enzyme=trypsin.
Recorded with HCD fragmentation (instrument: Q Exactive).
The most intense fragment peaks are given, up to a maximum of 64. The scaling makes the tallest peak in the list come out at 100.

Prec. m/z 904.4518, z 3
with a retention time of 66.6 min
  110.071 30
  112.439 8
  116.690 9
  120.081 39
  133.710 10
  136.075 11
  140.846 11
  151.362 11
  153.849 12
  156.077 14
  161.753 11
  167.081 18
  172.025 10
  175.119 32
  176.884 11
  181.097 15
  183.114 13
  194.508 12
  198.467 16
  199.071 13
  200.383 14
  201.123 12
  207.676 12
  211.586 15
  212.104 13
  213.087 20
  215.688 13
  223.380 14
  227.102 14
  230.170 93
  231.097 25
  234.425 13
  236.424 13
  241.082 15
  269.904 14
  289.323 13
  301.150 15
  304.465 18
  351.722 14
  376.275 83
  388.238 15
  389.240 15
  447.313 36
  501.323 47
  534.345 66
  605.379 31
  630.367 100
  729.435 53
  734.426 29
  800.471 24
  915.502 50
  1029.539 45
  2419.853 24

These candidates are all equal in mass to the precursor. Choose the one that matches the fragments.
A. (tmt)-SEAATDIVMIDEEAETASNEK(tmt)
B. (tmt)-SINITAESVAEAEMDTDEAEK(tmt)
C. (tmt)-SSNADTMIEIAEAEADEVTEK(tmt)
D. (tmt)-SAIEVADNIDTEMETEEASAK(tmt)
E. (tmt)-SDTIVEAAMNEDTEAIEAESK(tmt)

Best fit: D
Number of matched b and y ions: 1 for A, 1 for B, 1 for C, 12 for D and 1 for E.

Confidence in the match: 0.99
Explained peaks:
213.087: int(TE-H2O)
230.170: tag ion
231.097: int(TE)
376.275: y1
388.238: b2
447.313: y2
501.323: b3
534.345: y3
605.379: y4
630.367: b4
729.435: b5
734.426: y5
800.471: b6
915.502: b7
1029.539: b8